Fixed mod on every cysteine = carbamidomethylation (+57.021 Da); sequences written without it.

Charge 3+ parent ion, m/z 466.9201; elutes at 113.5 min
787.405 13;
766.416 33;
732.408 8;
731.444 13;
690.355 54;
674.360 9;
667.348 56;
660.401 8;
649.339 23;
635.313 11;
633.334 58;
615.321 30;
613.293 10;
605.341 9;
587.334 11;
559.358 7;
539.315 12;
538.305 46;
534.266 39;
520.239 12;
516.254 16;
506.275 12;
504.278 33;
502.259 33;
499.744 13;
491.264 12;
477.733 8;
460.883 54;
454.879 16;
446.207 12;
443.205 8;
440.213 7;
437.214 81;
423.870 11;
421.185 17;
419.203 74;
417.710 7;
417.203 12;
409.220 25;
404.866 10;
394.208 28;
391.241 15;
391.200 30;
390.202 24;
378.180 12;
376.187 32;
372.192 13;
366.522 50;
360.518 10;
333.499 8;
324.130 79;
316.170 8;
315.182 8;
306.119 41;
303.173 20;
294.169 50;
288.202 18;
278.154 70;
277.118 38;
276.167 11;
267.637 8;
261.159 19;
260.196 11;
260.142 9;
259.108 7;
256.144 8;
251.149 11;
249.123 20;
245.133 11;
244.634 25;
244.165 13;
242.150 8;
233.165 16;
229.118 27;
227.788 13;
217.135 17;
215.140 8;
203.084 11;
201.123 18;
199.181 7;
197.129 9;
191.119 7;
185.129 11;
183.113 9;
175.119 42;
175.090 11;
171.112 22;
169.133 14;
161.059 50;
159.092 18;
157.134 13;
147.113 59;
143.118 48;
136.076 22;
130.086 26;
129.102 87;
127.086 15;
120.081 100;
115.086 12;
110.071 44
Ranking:
* EGHLPVVEFLMK	almost certain
Formula: C65H103N15O17S | Mass error: +0.5 ppm | Cleavages seen: 9 of 11 | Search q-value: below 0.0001 | From protein: Cyclin-dependent kinase 4 inhibitor C (Cdkn2c, Q60772) | Species: Mus musculus | Observed mass: 1397.738 Da | Order not fixed by the main ion series: E1-H3
Annotation: y1 at 147.113 | y2 at 278.154 | y3 at 391.241 | y4 at 538.305 | y5 at 667.348 | y6 at 766.416 | b3 at 324.130 | b4 at 437.214 | b5 at 534.266 | b5++ at 267.637 | b6 at 633.334 | b7 at 732.408 | y1-H2O at 129.102 | y1-NH3 at 130.086 | y2-H2O at 260.142 | y5-H2O at 649.339 | b3-H2O at 306.119 | b4-H2O at 419.203 | b5-H2O at 516.254 | b6-H2O at 615.321 | a4 at 409.220 | a5 at 506.275 | a6 at 605.341 | internal EFL-H2O at 372.192 | internal VEF at 376.187 | internal EFL at 390.202 | imm(H) at 110.071 | imm(F) at 120.081

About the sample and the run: The sample originates from Mus musculus. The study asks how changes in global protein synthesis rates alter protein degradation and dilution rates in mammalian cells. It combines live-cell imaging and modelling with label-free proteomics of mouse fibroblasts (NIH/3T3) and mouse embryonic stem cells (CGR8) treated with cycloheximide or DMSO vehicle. For digestion, trypsin was used. Fragmentation: HCD; instrument: Orbitrap Exploris 480.